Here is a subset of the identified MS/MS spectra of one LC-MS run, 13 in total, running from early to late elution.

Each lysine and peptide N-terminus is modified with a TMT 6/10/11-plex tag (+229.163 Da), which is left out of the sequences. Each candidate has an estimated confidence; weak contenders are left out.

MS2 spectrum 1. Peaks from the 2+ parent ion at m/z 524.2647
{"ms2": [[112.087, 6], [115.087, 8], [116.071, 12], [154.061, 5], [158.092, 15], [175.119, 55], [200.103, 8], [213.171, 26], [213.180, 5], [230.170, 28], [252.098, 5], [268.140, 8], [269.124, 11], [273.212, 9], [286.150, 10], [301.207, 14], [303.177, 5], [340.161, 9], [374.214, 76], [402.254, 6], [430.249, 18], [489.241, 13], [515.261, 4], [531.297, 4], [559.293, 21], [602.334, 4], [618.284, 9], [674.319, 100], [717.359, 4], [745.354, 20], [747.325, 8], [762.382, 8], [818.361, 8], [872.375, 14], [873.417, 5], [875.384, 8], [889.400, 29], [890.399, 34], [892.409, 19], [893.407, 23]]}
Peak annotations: R-NH3 immonium at 112.087, y1-NH3 at 158.092, y1 at 175.119, int(AQ) at 200.103, cleaved tag at 230.170, a1 at 273.212, y2-NH3 at 286.150, b1 at 301.207, y2 at 303.177, y3 at 374.214, a2 at 402.254, b2 at 430.249, y4 at 489.241, p-H2O++ at 515.261, a3 at 531.297, b3 at 559.293, y5 at 618.284, b4 at 674.319, a5 at 717.359, b5 at 745.354, y6 at 747.325, b6 at 873.417
Possible identities:
#1 AEEDAQR, probability 0.99
Chemical formula: C39[13C]4H71N12[15N]O17; Monoisotopic mass: 1046.5195 Da; From protein: Plectin (PLEC, A0A9L0RSR0); Stretches of unproven order: none

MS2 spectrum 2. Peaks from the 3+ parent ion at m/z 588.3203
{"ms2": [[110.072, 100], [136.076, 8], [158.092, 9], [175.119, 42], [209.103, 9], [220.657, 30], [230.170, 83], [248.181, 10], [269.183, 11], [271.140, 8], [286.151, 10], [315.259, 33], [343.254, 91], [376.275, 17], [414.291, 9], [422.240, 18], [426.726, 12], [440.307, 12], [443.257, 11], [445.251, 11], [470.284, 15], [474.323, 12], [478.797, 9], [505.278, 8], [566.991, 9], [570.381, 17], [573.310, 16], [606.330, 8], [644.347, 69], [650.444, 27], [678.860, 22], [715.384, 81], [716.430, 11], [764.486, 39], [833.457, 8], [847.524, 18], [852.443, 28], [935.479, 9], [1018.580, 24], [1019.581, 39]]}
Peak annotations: H immonium at 110.072, y1-NH3 at 158.092, y1 at 175.119, int(HA) at 209.103, cleaved tag at 230.170, int(AAQ) at 271.140, y2-NH3 at 286.151, a1 at 315.259, b1 at 343.254, int(PPLN) at 422.240, y8++ at 426.726, b2 at 440.307, y4 at 445.251, p-CH4SO+++ at 566.991, y5 at 573.310, y6 at 644.347, b4 at 650.444, y7 at 715.384, b5 at 764.486, b6-CH4SO at 847.524, y8 at 852.443, y9-CH4SO at 935.479
Possible identities:
#1 IPPLNM[Oxidation]HAAQAAQR, probability 0.99
Chemical formula: C73[13C]4H128N23[15N]O21S; Monoisotopic mass: 1761.9511 Da; Stretches of unproven order: P3-L4, A11-Q13

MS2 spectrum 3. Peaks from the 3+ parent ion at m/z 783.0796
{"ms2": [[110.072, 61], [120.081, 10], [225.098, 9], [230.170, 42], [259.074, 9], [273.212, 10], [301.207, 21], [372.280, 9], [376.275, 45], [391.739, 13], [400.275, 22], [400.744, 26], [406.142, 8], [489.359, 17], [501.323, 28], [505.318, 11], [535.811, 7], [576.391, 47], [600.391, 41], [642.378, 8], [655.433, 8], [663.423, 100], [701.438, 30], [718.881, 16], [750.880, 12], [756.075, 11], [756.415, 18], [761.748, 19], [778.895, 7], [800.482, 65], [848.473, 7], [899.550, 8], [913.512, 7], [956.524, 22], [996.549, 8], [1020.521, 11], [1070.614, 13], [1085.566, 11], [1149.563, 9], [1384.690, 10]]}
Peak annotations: H immonium at 110.072, int(HS) at 225.098, cleaved tag at 230.170, a1 at 273.212, b1 at 301.207, a2 at 372.280, y1 at 376.275, y5-H2O++ at 391.739, b2 at 400.275, y5++ at 400.744, y2 at 489.359, b3 at 501.323, y8++ at 535.811, y3 at 576.391, b4 at 600.391, y4 at 663.423, b5 at 701.438, p-CH4SO+++ at 761.748, y5 at 800.482, b6 at 848.473, y6 at 899.550, b8-CH4SO at 956.524, b8 at 1020.521, y8 at 1070.614, b9-CH4SO at 1085.566, b9 at 1149.563, b12-CH4SO at 1384.690
Possible identities:
#1 AVTVTM[Oxidation]GDEQGNVHSSLK, probability 0.99
Chemical formula: C93[13C]8H169N25[15N]2O34S; Monoisotopic mass: 2346.2255 Da; From protein: Ryanodine receptor 1 (RYR1, A0A3Q2ID92); Stretches of unproven order: G7-D8, G11-N12

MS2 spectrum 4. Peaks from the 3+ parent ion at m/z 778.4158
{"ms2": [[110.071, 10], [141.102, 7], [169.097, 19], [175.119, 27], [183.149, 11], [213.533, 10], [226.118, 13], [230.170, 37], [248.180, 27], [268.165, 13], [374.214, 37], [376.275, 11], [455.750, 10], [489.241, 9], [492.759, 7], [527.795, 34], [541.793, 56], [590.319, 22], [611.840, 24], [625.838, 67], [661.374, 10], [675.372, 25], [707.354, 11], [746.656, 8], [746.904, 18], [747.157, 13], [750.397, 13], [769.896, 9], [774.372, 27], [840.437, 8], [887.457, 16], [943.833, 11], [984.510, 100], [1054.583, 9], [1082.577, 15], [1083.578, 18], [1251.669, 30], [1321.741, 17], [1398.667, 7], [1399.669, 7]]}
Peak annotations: int(PA-CO) at 141.102, int(PA) at 169.097, y1 at 175.119, int(PQ) at 226.118, cleaved tag at 230.170, int(PAV) at 268.165, y3 at 374.214, y4 at 489.241, y9++ at 492.759, b8++ at 541.793, b9++ at 590.319, b10++ at 625.838, b11++ at 675.372, y7 at 774.372, b6-NH3 at 840.437, y8 at 887.457, y9 at 984.510, a8 at 1054.583, b8 at 1082.577, y10 at 1083.578, y12 at 1251.669
Possible identities:
#1 GREPSTPQPAVPLGVEDQAR, probability 0.90
Chemical formula: C97[13C]4H166N29[15N]O33; Monoisotopic mass: 2332.2338 Da; From protein: PBX homeobox interacting protein 1 (PBXIP1, A0A9L0RTJ4); Stretches of unproven order: G1-Q8, G14-E16, Q18-A19

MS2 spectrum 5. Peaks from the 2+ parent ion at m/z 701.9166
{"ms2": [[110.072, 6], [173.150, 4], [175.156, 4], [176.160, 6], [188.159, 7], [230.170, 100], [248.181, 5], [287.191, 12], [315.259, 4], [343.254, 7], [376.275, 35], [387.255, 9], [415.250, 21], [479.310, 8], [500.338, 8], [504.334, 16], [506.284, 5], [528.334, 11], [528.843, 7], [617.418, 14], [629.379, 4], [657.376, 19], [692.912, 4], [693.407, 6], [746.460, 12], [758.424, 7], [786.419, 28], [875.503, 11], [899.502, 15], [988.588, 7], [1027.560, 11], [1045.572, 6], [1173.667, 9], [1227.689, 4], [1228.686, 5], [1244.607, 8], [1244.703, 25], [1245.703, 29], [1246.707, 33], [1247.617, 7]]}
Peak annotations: cleaved tag at 230.170, b1 at 287.191, y1 at 376.275, a2 at 387.255, b2 at 415.250, a3 at 500.338, y2 at 504.334, b3 at 528.334, y3 at 617.418, a4 at 629.379, b4 at 657.376, p-H2O++ at 692.912, p-NH3++ at 693.407, y4 at 746.460, a5 at 758.424, b5 at 786.419, y5 at 875.503, b6 at 899.502, y6 at 988.588, b7 at 1027.560
Possible identities:
#1 GQLEELQK, probability 0.99
Chemical formula: C56[13C]8H109N13[15N]2O19; Monoisotopic mass: 1401.8233 Da; From protein: Spectrin alpha, erythrocytic 1 (SPTA1, F6ZK25); Stretches of unproven order: none

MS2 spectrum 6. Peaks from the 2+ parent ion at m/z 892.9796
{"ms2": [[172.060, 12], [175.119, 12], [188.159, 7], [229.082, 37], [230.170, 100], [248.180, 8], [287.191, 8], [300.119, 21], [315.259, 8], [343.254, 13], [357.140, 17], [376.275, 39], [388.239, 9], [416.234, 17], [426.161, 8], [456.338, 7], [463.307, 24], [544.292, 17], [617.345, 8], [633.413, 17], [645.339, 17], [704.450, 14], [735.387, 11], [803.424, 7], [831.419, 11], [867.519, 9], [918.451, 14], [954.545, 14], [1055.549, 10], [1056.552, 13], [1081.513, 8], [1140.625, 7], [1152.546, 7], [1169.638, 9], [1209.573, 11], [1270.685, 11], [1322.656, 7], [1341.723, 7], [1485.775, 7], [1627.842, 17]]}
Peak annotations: cleaved tag at 230.170, b1 at 287.191, y1 at 376.275, a2 at 388.239, b2 at 416.234, y2 at 463.307, b3 at 544.292, a4 at 617.345, y4 at 633.413, b4 at 645.339, y5 at 704.450, a5 at 803.424, b5 at 831.419, y6 at 867.519, b6 at 918.451, y7 at 954.545, b7 at 1081.513, y8 at 1140.625, b8 at 1152.546, b9 at 1209.573, b10 at 1322.656
Possible identities:
#1 GEQTWSYAGISK, probability 0.99
Chemical formula: C75[13C]8H127N17[15N]2O24; Monoisotopic mass: 1783.9510 Da; From protein: Titin (TTN, A0A5F5PKC5); Stretches of unproven order: none

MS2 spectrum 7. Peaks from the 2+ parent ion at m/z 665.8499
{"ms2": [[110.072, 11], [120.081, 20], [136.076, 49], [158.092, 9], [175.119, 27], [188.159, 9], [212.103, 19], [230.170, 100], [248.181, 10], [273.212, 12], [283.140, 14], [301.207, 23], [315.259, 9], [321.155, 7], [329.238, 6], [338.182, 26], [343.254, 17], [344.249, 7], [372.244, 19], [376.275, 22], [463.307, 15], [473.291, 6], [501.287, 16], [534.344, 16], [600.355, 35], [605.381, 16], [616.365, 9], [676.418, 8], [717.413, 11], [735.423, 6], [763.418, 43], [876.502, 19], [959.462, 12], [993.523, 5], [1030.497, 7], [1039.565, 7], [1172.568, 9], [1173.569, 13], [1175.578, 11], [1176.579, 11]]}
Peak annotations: F immonium at 120.081, Y immonium at 136.076, y1-NH3 at 158.092, y1 at 175.119, cleaved tag at 230.170, a1 at 273.212, b1 at 301.207, y2-NH3 at 321.155, y2 at 338.182, a2 at 344.249, b2 at 372.244, b4 at 616.365, b5 at 717.413, y7 at 959.462, b7 at 993.523, y8 at 1030.497
Possible identities:
#1 AAPFTFEYR, probability 0.99
Chemical formula: C61[13C]4H92N13[15N]O16; Monoisotopic mass: 1329.6920 Da; Stretches of unproven order: P3-F4, F6-E7
Probably co-isolated: DGVVYIYPNAAAASK/3 at m/z 666.37, with y1 at 376.275, y2 at 463.307, b3 at 501.287, y3 at 534.344, b4 at 600.355, y4 at 605.381, y5 at 676.418, b5 at 763.418, b6 at 876.502, b7 at 1039.565

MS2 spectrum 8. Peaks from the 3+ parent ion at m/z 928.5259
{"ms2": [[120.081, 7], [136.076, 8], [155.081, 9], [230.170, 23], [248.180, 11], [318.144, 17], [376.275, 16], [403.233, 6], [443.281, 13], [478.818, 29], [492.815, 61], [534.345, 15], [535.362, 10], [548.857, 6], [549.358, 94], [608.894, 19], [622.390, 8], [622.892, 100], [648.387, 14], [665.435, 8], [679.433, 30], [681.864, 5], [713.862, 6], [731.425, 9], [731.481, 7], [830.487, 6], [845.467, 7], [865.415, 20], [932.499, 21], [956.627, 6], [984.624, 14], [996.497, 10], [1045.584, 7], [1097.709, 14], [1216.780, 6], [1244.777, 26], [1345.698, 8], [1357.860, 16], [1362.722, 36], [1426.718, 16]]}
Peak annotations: F immonium at 120.081, Y immonium at 136.076, int(PG) at 155.081, cleaved tag at 230.170, int(PGY) at 318.144, y1 at 376.275, b5++ at 443.281, b6++ at 492.815, y3 at 534.345, b7++ at 549.358, b8++ at 622.892, y4 at 648.387, b9++ at 679.433, y11-CH4SO++ at 681.864, y11++ at 713.862, y5-CH4SO at 731.425, b3 at 731.481, y6-CH4SO at 845.467, y7-CH4SO at 932.499, a6 at 956.627, b6 at 984.624, y7 at 996.497, y8-CH4SO at 1045.584, b7 at 1097.709, a8 at 1216.780, b8 at 1244.777, b9 at 1357.860, y11-CH4SO at 1362.722, y11 at 1426.718
Possible identities:
#1 GKSPGVIFIPGYISNM[Oxidation]NGTK, probability 0.99
Chemical formula: C118[13C]12H210N27[15N]3O34S; Monoisotopic mass: 2782.5660 Da; Stretches of unproven order: G1-S3, P4-G5, P10-I13, S14-M16, G18-T19

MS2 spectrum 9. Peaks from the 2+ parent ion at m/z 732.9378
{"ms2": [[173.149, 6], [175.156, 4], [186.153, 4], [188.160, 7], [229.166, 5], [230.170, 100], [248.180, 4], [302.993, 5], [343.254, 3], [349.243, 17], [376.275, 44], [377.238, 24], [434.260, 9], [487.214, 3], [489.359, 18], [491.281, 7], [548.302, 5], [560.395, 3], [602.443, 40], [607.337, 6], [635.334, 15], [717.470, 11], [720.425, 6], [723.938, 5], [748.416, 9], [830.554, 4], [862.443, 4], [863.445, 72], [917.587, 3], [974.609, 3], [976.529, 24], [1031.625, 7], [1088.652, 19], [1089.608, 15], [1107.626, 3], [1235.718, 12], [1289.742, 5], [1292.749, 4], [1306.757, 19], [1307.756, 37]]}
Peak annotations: cleaved tag at 230.170, a1 at 349.243, y1 at 376.275, b1 at 377.238, b2 at 434.260, y2 at 489.359, b3 at 491.281, b4 at 548.302, y3 at 602.443, a5 at 607.337, b5 at 635.334, y4 at 717.470, a6 at 720.425, p-H2O++ at 723.938, b6 at 748.416, y5 at 830.554, b7 at 863.445, y6 at 917.587, y7 at 974.609, b8 at 976.529, y8 at 1031.625, y9 at 1088.652, b9 at 1089.608
Possible identities:
#1 FGGGSLDLLK, probability 0.99
Chemical formula: C62[13C]8H115N13[15N]2O18; Monoisotopic mass: 1463.8754 Da; Stretches of unproven order: none

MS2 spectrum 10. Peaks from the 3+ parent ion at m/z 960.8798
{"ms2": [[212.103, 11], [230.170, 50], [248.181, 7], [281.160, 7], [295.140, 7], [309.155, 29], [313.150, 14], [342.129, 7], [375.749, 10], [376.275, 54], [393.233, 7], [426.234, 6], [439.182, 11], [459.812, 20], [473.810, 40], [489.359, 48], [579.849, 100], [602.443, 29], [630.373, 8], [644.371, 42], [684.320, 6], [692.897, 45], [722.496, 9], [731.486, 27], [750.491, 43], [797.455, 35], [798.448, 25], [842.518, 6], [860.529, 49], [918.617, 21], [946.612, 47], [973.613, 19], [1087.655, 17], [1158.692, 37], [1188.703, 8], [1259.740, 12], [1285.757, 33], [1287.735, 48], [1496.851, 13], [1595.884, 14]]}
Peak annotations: int(PN) at 212.103, cleaved tag at 230.170, int(NPT-H2O) at 295.140, int(PPN) at 309.155, int(NPT) at 313.150, int(PDE) at 342.129, b2++ at 375.749, y1 at 376.275, b1 at 393.233, int(PTNI) at 426.234, int(PDEP) at 439.182, b4++ at 473.810, y2 at 489.359, b6++ at 579.849, y3 at 602.443, b7++ at 644.371, int(PTNIEE) at 684.320, b8++ at 692.897, a2 at 722.496, y4 at 731.486, b2 at 750.491, y12++ at 797.455, b10++ at 798.448, y5-H2O at 842.518, y5 at 860.529, a4 at 918.617, b4 at 946.612, y6 at 973.613, y7 at 1087.655, b6 at 1158.692, y8 at 1188.703, a7 at 1259.740, y9 at 1285.757, b7 at 1287.735, y11 at 1496.851, b10 at 1595.884
Possible identities:
#1 YKPVPDEPPNPTNIEEILK, probability 0.99
Chemical formula: C124[13C]12H217N26[15N]3O38; Monoisotopic mass: 2879.6253 Da; From protein: Tropomodulin 4 (TMOD4, F6ZCV2); Stretches of unproven order: P3-V4, P5-D6, P9-N10

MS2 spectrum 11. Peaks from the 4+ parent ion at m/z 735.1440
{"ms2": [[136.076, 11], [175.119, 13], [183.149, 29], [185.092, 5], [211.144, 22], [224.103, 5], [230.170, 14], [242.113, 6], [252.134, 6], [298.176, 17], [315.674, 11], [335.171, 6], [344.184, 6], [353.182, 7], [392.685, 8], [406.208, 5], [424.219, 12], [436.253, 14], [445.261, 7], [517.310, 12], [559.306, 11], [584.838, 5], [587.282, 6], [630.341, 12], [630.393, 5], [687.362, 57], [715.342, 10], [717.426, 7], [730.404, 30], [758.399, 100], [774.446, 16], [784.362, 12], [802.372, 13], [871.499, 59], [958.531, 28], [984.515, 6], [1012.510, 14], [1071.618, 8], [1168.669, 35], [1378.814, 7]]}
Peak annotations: Y immonium at 136.076, y1 at 175.119, int(PL-CO) at 183.149, int(SP) at 185.092, int(PL) at 211.144, int(SPG-H2O) at 224.103, cleaved tag at 230.170, int(SPG) at 242.113, int(PPG) at 252.134, int(SPL) at 298.176, int(PPGT) at 353.182, int(PPGTA) at 424.219, y9++ at 436.253, b2 at 445.261, y5 at 517.310, b3 at 559.306, y12++ at 584.838, int(PPGTAY) at 587.282, b4 at 630.341, y6 at 630.393, b5 at 687.362, y7 at 717.426, a6 at 730.404, b6 at 758.399, y8 at 774.446, y9 at 871.499, y10 at 958.531, y11 at 1071.618, y12 at 1168.669, y14 at 1378.814
Possible identities:
#1 NTNAGAPPGTAYQSPLPLSPGSLSALAR, probability 0.99
Chemical formula: C126[13C]4H210N35[15N]O41; Monoisotopic mass: 2936.5559 Da; From protein: 2-oxoglutarate dehydrogenase complex component E1 (OGDH, F6WSE2); Stretches of unproven order: N1-T2, P7-S14, P15-L16, S24-A27

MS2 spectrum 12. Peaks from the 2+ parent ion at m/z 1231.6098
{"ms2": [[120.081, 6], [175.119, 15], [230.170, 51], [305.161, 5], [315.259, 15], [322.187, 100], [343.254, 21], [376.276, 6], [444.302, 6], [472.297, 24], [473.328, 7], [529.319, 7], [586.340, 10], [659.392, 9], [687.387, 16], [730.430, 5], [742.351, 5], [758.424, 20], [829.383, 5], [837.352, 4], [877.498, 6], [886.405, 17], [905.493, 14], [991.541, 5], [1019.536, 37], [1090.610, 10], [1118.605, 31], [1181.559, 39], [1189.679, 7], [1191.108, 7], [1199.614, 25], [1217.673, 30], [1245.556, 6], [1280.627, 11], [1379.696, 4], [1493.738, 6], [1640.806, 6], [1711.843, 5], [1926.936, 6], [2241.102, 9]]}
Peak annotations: F immonium at 120.081, y1 at 175.119, cleaved tag at 230.170, y2-NH3 at 305.161, a1 at 315.259, y2 at 322.187, b1 at 343.254, a2 at 444.302, b2 at 472.297, b3 at 529.319, b4 at 586.340, a5 at 659.392, b5 at 687.387, a6 at 730.430, y6 at 742.351, b6 at 758.424, y7 at 829.383, a7 at 877.498, b7 at 905.493, a8 at 991.541, b8 at 1019.536, a9 at 1090.610, b9 at 1118.605, y11-CH4SO at 1181.559, a10 at 1189.679, p-CH4SO++ at 1199.614, b10 at 1217.673, y11 at 1245.556, y12-CH4SO at 1280.627, y13-CH4SO at 1379.696, y14-CH4SO at 1493.738, y15-CH4SO at 1640.806, y16-CH4SO at 1711.843, y19-CH4SO at 1926.936
Possible identities:
#1 LEGGTAFNVVPATM[Oxidation]SASFDFR, probability 0.99
Chemical formula: C107[13C]4H169N26[15N]O34S; Monoisotopic mass: 2461.2151 Da; From protein: N-acyl-aliphatic-L-amino acid amidohydrolase (ACY1, F6R8T8); Stretches of unproven order: P11-M14, A16-D19

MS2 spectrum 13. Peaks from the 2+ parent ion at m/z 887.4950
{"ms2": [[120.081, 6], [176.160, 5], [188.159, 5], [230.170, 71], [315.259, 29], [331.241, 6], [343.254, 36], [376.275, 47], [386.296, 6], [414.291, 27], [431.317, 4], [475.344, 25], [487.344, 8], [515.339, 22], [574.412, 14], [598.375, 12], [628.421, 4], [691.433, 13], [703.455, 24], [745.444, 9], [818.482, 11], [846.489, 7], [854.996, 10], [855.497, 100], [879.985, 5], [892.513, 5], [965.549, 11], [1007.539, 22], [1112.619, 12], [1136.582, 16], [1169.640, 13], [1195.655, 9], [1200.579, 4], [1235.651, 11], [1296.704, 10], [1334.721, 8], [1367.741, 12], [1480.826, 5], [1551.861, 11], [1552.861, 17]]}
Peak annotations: F immonium at 120.081, cleaved tag at 230.170, a1 at 315.259, b1 at 343.254, y1 at 376.275, a2 at 386.296, b2 at 414.291, y2 at 475.344, a3 at 487.344, b3 at 515.339, y3 at 574.412, b4-CH4SO at 598.375, y4 at 703.455, b5-CH4SO at 745.444, y5 at 818.482, p-CH4SO++ at 855.497, b6-CH4SO at 892.513, y6 at 965.549, b7-CH4SO at 1007.539, y7 at 1112.619, b8-CH4SO at 1136.582, y8-CH4SO at 1195.655, b8 at 1200.579, b9-CH4SO at 1235.651, y9-CH4SO at 1296.704, b10-CH4SO at 1334.721, y10-CH4SO at 1367.741
Possible identities:
#1 LATM[Oxidation]FFDEVVK, probability 0.99
Chemical formula: C77[13C]8H134N14[15N]2O22S; Monoisotopic mass: 1772.9788 Da; From protein: Coenzyme Q10A (COQ10A, F6UE43); Stretches of unproven order: none

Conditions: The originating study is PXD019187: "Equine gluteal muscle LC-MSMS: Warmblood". Derived from Equus caballus. Recorded for this sample: strain: Warmblood; material: gluteus medius muscle; mixed groups: myofibrillar myopathy and control horses in one TMT10 set; extract: RIPA buffer protein extract, tryptic peptides. Protease used: trypsin. The experiment used Q Exactive HF as its mass spectrometer.